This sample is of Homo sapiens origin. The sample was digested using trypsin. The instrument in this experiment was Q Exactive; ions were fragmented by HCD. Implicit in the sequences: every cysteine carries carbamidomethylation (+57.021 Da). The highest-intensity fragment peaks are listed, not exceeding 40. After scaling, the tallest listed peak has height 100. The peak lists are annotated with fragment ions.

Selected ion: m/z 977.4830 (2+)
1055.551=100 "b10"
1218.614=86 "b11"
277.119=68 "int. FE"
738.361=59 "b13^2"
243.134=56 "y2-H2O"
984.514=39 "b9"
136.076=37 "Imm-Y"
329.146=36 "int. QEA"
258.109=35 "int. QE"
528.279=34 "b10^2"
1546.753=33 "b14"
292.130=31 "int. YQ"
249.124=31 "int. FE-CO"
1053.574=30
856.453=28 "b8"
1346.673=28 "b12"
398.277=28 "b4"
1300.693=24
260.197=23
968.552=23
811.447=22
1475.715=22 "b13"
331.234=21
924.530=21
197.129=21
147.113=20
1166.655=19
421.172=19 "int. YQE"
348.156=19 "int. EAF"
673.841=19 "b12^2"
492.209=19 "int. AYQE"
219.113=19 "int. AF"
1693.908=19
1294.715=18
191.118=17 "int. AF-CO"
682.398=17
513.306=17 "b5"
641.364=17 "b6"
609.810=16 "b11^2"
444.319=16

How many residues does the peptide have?
Its length is 17 residues.

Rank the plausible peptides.
KGIVDQSQQAYQEAFEI, probability 0.99

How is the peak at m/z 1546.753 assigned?
The ion observed at m/z 1546.753 is b14. It represents the first 14 residues (KGIVDQSQQAYQEA), charge 1+.

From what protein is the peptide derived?
14-3-3 protein zeta/delta (YWHAZ, P63104), residues 139 to 155.